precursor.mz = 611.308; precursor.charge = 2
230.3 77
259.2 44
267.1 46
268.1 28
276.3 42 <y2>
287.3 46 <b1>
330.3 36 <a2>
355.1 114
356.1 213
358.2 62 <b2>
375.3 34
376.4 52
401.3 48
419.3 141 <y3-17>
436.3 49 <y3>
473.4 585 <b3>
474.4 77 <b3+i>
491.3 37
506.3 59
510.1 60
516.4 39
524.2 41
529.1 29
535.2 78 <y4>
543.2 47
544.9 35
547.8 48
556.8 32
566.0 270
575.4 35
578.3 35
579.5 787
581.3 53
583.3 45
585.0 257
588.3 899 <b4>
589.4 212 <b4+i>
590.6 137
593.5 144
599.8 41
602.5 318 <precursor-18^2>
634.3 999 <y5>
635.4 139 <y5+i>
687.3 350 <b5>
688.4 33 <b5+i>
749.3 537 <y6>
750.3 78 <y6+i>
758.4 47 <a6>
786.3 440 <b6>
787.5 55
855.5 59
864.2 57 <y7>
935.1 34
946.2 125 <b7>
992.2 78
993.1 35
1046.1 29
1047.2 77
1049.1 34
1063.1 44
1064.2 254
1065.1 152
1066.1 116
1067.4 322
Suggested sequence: (+229.16)-GADDVVC(+57.02)TR (almost certain)
PTMs: a TMT 6/10/11-plex tag on the N-terminus and carbamidomethylation on C7
Molecular formula: C46[13C]4H85N14[15N]O18S
Monoisotopic mass: 1220.6022 Da
Intensity explained: 56%
Cleavages seen: 7 of 8
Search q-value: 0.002
Source protein: Cellular retinoic acid-binding protein 1 (CRABP1, P29762)
Location: 124-132
Protein's organism: Homo sapiens
Specificity: one end was not made by the enzyme
Order taken from the database: T8-R9

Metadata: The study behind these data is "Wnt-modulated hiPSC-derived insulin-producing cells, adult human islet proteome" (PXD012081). Sampled organism(s): Homo sapiens. Sample conditions: run type: fraction series; material: hiPSC-derived pancreatic endocrine cells and adult pancreatic islets (mixed in TMT pool); extract: basic pH reversed-phase peptide fraction. Peptides were produced with trypsin as the protease. Spectra from Orbitrap Fusion, fragmentation method CID. Fragment masses are of low resolution, good to about 0.5 m/z.